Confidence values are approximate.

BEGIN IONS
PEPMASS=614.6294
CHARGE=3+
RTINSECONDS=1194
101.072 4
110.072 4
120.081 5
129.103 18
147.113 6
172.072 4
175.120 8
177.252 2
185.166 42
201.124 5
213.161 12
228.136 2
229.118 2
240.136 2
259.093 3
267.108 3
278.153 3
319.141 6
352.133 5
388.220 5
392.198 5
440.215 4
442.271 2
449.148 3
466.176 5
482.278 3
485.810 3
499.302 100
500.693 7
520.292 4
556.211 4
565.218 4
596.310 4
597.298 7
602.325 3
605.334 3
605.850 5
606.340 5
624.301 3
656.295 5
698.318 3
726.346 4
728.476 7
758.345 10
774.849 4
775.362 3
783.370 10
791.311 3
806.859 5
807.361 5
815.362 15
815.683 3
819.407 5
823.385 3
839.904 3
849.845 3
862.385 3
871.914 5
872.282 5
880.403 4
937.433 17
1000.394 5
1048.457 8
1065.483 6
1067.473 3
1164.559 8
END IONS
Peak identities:
ion	m/z
y1	147.113
y2	278.153
y3	392.198
y4	520.292
y7	823.385
y8	880.403
y9	937.433
y10	1065.483
y11	1164.559
y12(2+)	656.295
y14(2+)	758.345
y15(2+)	815.362
y16(2+)	871.914
b2	213.161
y1-18	129.103
y8-18	862.385
y10-17	1048.457
y12-64(2+)	624.301
y14-64(2+)	726.346
y15-64(2+)	783.370
y15-17(2+)	806.859
y16-64(2+)	839.904
a2	185.166
int(GGG)	172.072
int(NGF)	319.141
int(GFM[+15.9949])	352.133
int(NGFM[+15.9949])	466.176
Imm-Q	101.072
Imm-F	120.081
y15-17(2+) isotope	807.361
Peptide matches:
1. VINGFM[+15.9949]VQGGGMDKNMK - strong, 90%
PTMs: oxidation on M6; Elemental formula: C77H128N22O24S3; Calculated mass: 1840.8634 Da; Mass error: +1.6 ppm; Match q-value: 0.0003; Source protein: Peptidyl-prolyl cis-trans isomerase (C3Y92_08645, A0A4P6I0N0); Protein positions: 81-97

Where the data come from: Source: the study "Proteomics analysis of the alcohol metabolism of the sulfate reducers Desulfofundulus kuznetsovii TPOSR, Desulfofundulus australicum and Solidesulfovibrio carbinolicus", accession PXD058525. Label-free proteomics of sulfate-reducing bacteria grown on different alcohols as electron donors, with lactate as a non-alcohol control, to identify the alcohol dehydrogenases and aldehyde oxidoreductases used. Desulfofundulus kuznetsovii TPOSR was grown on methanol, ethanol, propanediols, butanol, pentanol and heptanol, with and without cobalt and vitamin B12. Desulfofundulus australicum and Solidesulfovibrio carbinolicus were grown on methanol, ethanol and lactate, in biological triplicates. Recorded for this sample: material: cells; genotype: wild type; treatment: electron donor: ethanol; dose: 20 mM; medium: sulfate basal medium with cobalt and vitamin B12; time: mid-exponential phase. Proteolysis was carried out with trypsin. Instrument = Orbitrap Exploris 480; fragmentation = HCD.